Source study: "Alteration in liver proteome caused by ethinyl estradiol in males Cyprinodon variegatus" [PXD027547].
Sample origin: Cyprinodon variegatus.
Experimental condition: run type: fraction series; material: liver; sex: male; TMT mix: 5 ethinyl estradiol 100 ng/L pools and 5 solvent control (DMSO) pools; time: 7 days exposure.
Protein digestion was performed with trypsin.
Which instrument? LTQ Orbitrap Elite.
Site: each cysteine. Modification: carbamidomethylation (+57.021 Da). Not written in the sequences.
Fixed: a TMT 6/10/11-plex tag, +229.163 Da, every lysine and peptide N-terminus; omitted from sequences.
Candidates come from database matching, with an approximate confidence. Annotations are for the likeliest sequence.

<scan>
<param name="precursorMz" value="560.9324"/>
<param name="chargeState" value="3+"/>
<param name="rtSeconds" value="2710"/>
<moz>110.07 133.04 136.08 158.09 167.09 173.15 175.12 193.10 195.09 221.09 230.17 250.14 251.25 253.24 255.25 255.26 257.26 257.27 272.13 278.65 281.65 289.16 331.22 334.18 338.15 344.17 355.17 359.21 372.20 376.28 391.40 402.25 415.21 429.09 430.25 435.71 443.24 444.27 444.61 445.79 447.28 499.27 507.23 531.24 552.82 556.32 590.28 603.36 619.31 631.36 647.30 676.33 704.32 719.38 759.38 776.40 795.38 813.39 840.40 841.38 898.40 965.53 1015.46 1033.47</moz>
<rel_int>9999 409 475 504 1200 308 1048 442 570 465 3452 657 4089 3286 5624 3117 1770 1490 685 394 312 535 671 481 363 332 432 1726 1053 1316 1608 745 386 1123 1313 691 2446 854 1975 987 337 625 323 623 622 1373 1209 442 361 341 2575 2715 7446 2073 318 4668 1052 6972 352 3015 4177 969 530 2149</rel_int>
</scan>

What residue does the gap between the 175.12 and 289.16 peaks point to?
Here the gap is 114.04, a match for asparagine (N) with its residue mass of 114.04.

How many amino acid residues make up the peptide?
13 residues long.

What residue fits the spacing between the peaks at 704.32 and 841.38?
With a residue mass of 137.06, histidine (H) matches the gap of 137.06.

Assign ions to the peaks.
110.07 imm. H, 133.04 imm. C(cam), 136.08 imm. Y, 158.09 y1-NH3, 175.12 y1, 230.17 tag ion, 272.13 y2-NH3, 289.16 y2, 331.22 a1, 334.18 int(GYL), 359.21 b1, 372.20 y3-CH4SO, 402.25 a2, 430.25 b2, 443.24 y4-CH4SO, 507.23 y4, 531.24 b8 2+, 556.32 y5-CH4SO, 590.28 b3, 619.31 a4, 647.30 b4, 676.33 a5, 704.32 b5, 719.38 y6-CH4SO, 776.40 y7-CH4SO, 813.39 a6, 840.40 y7, 841.38 b6, 898.40 b7

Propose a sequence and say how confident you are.
EACGGHGYLAM[Oxidation]NR
Confidence: 99%

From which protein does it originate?
Acyl-coenzyme A oxidase (A0A3Q2GIA7), residues 386 to 398 (shared; other genes: 1).

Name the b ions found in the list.
b1, b2, b3, b4, b5, b6, b7 and b8.